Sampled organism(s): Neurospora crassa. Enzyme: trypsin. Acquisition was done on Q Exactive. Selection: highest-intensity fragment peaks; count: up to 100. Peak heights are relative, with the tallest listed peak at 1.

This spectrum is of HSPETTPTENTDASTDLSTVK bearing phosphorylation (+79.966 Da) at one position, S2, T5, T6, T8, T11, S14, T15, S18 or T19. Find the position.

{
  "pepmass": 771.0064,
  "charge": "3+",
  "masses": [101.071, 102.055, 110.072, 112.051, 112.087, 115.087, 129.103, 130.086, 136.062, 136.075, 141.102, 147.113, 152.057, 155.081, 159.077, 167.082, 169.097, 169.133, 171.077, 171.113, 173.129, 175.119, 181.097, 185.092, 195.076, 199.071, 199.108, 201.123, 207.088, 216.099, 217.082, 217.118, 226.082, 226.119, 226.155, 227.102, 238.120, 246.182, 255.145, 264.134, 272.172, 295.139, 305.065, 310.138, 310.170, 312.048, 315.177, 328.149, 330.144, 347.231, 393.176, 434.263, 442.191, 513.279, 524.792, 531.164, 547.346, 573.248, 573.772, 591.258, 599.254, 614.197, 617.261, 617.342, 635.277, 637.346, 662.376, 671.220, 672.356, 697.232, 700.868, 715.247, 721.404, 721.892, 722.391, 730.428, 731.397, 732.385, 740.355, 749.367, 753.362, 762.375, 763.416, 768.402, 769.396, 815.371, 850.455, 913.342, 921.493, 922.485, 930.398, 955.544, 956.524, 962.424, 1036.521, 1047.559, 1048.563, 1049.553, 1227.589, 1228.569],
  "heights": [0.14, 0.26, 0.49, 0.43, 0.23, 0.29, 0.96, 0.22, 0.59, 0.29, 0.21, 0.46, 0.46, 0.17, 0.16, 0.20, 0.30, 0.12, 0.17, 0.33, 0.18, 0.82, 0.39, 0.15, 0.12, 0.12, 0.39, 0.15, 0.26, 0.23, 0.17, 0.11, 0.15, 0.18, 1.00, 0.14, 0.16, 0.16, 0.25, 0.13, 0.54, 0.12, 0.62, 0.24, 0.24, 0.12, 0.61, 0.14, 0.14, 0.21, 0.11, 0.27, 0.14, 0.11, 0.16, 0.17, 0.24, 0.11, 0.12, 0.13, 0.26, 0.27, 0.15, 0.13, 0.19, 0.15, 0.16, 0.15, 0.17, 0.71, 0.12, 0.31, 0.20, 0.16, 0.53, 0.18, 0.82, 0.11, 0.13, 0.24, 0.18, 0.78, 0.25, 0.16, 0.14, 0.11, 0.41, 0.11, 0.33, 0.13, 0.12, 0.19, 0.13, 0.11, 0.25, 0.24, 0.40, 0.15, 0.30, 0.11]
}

The modification is on S2: HS(+79.97)PETTPTENTDASTDLSTVK. The ions b2 at 305.065 and b4 at 531.164 fit S2 and not T5. The signal assigned to b2 at 305.065 and b4 at 531.164 is compatible with S2 and not with T6. S2 accounts for b2 at 305.065 and b4 at 531.164, which T8 cannot do.

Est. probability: 99%
Annotated peaks:
mz,ion
129.103,y1-H2O
305.065,b2
110.072,H immonium
147.113,y1
850.455,y8
921.493,y9
715.247,b6-H2O
434.263,y4
614.197,b5-H2O
207.088,b2-H3PO4
102.055,E immonium
763.416,y7
1036.521,y10
547.346,y5
130.086,y1-NH3
347.231,y3
635.277,b6-H3PO4
531.164,b4
246.182,y2
662.376,y6
328.149,int. PET
913.342,b8-H2O
962.424,b9-H3PO4